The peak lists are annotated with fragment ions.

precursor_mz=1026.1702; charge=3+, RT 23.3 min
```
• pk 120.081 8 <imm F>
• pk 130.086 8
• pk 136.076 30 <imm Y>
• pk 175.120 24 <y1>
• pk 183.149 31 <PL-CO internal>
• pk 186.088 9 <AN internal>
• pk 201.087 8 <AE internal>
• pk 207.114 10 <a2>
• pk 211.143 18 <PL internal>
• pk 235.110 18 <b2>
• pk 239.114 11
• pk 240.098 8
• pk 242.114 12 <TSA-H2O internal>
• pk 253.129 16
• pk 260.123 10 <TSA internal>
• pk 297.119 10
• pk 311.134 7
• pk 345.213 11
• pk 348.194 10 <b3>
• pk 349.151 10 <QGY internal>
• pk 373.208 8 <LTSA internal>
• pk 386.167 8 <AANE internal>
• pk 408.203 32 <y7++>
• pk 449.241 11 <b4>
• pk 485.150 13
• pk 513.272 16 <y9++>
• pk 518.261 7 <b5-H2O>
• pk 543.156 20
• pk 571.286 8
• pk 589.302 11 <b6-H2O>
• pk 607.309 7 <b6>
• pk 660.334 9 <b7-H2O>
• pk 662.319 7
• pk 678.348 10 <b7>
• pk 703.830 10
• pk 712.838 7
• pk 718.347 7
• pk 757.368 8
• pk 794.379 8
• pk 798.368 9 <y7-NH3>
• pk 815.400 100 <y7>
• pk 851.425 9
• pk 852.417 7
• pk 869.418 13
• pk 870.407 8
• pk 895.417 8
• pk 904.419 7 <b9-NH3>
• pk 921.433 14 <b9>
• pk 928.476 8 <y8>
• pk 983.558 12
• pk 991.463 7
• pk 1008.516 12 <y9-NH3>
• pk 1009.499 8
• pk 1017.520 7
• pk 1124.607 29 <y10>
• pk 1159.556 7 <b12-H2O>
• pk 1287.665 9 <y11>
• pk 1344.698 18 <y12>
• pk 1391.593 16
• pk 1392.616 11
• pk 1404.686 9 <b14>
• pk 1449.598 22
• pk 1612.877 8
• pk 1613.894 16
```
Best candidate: SFLTSAANEGQANLAEQGYVPLP(+15.99)ANVQDR
Match probability: 30%
Neutral mass: 3075.489 Da

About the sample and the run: The peptides result from digestion with trypsin. Precursors were fragmented using HCD; instrument: Q Exactive HF.